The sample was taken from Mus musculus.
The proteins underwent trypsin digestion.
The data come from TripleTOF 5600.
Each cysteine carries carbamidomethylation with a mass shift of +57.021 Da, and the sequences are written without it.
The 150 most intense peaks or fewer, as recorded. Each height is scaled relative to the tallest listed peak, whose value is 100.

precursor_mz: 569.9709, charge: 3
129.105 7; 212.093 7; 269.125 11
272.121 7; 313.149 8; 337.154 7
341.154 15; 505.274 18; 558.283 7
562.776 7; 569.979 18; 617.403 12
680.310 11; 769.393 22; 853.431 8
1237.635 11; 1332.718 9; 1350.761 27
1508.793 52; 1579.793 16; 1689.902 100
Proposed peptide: QASALIDRPAPHFER
Match probability: 0.90
PTMs: none; Calculated mass: 1706.8853 Da; Mass error: +3.3 ppm; Intensity explained: 30%; Backbone bonds with an ion: 5 of 14; Protein: Protein 4.1 (Epb41, P48193); Location: 520-534; Protein's organism: Mus musculus
What each peak is: 853.431 [y7], 505.274 [y8^2], 562.776 [y9^2], 1237.635 [y10], 1508.793 [y13], 1332.718 [y11-H2O], 269.125 [b3-H2O]